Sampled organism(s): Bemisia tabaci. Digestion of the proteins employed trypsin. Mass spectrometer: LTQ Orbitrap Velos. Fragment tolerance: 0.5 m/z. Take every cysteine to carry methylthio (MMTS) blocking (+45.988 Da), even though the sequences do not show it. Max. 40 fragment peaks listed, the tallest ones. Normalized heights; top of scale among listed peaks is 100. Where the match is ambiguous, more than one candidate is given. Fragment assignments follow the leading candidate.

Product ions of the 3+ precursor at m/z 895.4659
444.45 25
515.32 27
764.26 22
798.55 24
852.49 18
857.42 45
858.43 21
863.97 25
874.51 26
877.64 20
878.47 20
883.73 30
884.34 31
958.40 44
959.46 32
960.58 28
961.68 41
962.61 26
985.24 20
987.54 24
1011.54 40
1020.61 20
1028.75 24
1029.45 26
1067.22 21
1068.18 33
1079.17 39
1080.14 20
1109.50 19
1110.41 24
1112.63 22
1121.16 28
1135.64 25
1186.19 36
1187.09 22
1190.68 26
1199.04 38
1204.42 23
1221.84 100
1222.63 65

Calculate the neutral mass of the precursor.
2683.376 Da, calculated as (m/z − 1.00728) × 3.

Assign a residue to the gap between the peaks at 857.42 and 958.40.
That is a gap of 100.98, so it matches threonine (T) (residue mass 101.05).

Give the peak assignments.
y5 515.32
y8 857.42
y9 958.40
y11 1204.42
b8 874.51
b9 987.54
b14^2 798.55
b15^2 863.97
b18^2 1029.45
b20^2 1121.16
b22^2 1199.04
y8 isotope 858.43
y9 isotope 959.46

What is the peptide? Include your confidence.
  LSHLPNVLINSYEDMTNDLAGVIR - firm